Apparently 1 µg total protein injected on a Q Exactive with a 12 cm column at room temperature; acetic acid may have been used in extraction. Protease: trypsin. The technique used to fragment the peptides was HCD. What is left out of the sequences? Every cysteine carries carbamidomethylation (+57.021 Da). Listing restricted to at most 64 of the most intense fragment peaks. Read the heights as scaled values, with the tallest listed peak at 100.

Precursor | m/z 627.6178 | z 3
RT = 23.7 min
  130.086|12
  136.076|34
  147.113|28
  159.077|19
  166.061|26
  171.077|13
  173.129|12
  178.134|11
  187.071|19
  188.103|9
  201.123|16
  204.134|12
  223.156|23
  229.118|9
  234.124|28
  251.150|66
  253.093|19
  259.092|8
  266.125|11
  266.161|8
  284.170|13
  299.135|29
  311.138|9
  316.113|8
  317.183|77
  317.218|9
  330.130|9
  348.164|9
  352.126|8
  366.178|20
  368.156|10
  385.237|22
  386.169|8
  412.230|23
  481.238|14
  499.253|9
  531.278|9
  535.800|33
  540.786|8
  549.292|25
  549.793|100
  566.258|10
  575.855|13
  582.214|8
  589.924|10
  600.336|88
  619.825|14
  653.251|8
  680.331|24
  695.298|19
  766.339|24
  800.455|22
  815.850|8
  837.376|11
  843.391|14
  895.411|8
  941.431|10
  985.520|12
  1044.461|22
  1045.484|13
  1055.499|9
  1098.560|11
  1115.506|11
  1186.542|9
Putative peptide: LHDAEEAASNYMHGAHK - very strong, 99%
Calculated mass: 1879.8271 Da; Error: +2.4 ppm; Precursor neutral mass: 1879.832 Da
Identified fragments: 130.086 = y1-17, 136.076 = imm(Y), 147.113 = y1, 223.156 = a2, 251.150 = b2, 266.125 = HGA internal, 266.161 = y2-18, 284.170 = y2, 316.113 = DAE internal, 330.130 = AEE internal, 348.164 = b3-18, 366.178 = b3, 412.230 = y4, 549.292 = y5, 566.258 = b5, 589.924 = y16^3, 680.331 = y6, 695.298 = b6, 766.339 = b7, 815.850 = y15^2, 837.376 = b8, 843.391 = y7, 1044.461 = y9, 1115.506 = y10, 1186.542 = y11